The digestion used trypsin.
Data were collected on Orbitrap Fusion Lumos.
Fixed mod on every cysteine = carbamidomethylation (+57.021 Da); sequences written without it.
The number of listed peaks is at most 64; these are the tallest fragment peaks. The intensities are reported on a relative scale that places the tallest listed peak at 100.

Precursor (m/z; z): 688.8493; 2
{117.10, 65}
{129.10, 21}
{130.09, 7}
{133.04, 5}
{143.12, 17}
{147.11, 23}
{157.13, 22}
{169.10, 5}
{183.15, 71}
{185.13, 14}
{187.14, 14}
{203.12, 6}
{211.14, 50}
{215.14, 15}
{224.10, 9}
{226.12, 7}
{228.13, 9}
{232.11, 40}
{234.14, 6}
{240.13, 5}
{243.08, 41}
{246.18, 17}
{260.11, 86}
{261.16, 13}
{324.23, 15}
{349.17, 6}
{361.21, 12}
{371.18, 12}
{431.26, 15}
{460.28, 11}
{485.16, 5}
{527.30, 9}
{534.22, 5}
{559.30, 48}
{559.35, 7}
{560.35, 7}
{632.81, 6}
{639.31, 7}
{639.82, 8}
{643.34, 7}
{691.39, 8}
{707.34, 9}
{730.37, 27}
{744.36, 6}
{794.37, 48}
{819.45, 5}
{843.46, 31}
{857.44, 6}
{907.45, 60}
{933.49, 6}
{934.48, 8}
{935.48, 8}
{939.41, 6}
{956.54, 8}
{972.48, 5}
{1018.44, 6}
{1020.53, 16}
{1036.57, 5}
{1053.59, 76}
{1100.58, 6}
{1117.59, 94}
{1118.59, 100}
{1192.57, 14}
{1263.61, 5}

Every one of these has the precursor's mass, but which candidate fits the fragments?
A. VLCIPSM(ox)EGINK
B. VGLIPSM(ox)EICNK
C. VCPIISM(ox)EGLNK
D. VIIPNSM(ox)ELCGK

VCPIISM(ox)EGLNK, option C.

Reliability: 0.99
Annotation: y_1-H2O (129.10) | y_1-NH3 (130.09) | immonium C(cam) (133.04) | y_1 (147.11) | a_2 (232.11) | b_2 (260.11) | y_2 (261.16) | internal PII (324.23) | internal CPI (371.18) | y_4 (431.26) | y_10-CH4SO 2+ (527.30) | y_10 2+ (559.30) | y_11 2+ (639.31) | y_11 2+ iso1 (639.82) | y_6-CH4SO (643.34) | y_6 (707.34) | y_7-CH4SO (730.37) | y_7 (794.37) | y_8-CH4SO (843.46) | y_8 (907.45) | y_9-CH4SO (956.54) | y_9 (1020.53) | y_10-CH4SO (1053.59) | y_10 (1117.59) | y_10 iso1 (1118.59)